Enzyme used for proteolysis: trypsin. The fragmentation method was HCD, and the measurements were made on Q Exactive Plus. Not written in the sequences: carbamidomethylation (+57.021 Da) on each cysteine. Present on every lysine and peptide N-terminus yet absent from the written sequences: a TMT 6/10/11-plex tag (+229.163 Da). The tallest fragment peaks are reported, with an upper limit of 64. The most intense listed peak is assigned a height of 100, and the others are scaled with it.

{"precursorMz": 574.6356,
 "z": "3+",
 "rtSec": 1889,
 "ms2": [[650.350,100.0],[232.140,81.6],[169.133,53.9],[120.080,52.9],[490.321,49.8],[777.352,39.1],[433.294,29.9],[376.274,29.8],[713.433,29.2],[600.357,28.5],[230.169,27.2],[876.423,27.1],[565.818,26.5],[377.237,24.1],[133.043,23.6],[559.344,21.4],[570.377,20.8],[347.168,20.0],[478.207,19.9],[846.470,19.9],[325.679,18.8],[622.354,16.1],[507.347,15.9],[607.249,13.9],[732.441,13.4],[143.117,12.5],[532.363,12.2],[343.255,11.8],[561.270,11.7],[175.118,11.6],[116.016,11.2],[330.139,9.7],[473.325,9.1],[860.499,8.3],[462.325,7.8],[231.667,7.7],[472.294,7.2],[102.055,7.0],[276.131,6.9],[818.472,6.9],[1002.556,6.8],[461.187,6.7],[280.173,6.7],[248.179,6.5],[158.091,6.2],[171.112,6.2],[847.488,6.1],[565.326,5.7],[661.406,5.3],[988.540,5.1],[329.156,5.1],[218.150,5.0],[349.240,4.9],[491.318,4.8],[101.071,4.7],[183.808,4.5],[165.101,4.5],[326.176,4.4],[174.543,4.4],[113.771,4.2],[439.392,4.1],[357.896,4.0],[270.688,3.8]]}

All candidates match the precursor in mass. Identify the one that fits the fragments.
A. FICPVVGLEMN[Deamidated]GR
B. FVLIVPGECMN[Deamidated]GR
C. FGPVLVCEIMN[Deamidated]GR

Option A.

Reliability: 99%
Annotation:
immonium E	102.055
immonium F	120.080
immonium C(cam)	133.043
int GL-CO	143.117
y(1)-NH3	158.091
int GL	171.112
y(1)	175.118
tag ion	230.169
y(2)	232.140
y(3)-H2O	329.156
y(3)-NH3	330.139
y(3)	347.168
a(1)	349.240
b(1)	377.237
a(2)	462.325
y(4)	478.207
b(2)	490.321
y(5)	607.249
a(3)	622.354
b(3)	650.350
y(7)	777.352
a(5)	818.472
b(5)	846.470
y(8)	876.423
b(7)	1002.556